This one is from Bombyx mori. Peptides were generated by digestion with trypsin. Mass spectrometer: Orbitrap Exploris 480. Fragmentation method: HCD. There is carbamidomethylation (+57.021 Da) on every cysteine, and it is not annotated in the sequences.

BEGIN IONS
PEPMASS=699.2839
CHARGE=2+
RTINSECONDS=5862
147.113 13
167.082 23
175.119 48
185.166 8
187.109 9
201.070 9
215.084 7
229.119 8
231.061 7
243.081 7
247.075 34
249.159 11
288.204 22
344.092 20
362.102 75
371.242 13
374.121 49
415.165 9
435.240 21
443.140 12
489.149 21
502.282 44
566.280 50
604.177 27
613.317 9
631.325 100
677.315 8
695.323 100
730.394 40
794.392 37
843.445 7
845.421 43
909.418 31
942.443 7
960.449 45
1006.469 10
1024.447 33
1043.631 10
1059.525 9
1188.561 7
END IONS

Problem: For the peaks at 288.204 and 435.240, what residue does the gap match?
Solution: The distance between the peaks is 147.036, which fits the residue mass of methionine (M) with oxidation, 147.035.

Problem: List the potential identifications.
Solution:
1. (-17.03)-QMMDDVEMM(+15.99)IR 0.95

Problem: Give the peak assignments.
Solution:
y1	175.119
a2	215.084
internal VE	229.119
internal DD	231.061
b2	243.081
internal MD	247.075
y2	288.204
internal MDD	362.102
y3-CH4SO	371.242
b3	374.121
y3	435.240
b4	489.149
y4-CH4SO	502.282
y4	566.280
b5	604.177
y5-CH4SO	631.325
y5-H2O	677.315
y5	695.323
y6-CH4SO	730.394
y6	794.392
y7-CH4SO	845.421
y7	909.418
y8-CH4SO	960.449
y8	1024.447

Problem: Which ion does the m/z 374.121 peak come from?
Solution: mz=374.121; ion=b3; description=the first 3 residues (QMM), charge 1+

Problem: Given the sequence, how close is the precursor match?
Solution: Calc. m/z 699.2820, error +2.7 ppm.